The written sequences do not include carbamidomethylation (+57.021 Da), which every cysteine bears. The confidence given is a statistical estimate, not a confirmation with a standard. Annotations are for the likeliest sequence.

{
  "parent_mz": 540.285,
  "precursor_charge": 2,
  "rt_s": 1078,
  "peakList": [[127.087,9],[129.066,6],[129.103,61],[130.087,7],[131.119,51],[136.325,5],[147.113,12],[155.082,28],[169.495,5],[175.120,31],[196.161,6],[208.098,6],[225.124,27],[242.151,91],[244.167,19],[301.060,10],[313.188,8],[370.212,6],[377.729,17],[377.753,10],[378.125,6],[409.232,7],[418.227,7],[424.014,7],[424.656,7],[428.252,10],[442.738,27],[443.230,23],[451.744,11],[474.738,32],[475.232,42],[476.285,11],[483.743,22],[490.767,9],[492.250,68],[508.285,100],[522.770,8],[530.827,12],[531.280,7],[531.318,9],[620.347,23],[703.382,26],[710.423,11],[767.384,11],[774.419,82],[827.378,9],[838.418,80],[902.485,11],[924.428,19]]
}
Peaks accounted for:
508.29	precursor-CH4SO^2
242.15	b2
774.42	y7-CH4SO
838.42	y7
492.25	y4
129.10	y1-H2O
475.23	QAM(ox)K internal
474.74	y8-H2O^2
225.12	b2-NH3
703.38	y6-CH4SO
620.35	y5
483.74	y8^2
147.11	y1
902.49	y8-CH4SO
767.38	y6
451.74	y8-CH4SO^2
428.25	y4-CH4SO
313.19	b3
531.28	precursor-H2O^2
130.09	y1-NH3
Putative peptide: IQAM(ox)KPM(ox)TK
Certainty: 99%
Formula: C45H82N12O14S2
Calculated monoisotopic mass: 1078.5515 Da
Share of listed intensity explained: 65%
Stretches of unproven order: P6-T8

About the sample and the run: The sample was taken from Homo sapiens. Experimental condition: strain: A375 melanoma cell line; material: cells; extract: streptavidin enrichment of biotinylated proteins. Protein cleavage by trypsin. Note that the data were acquired on Q Exactive with HCD fragmentation.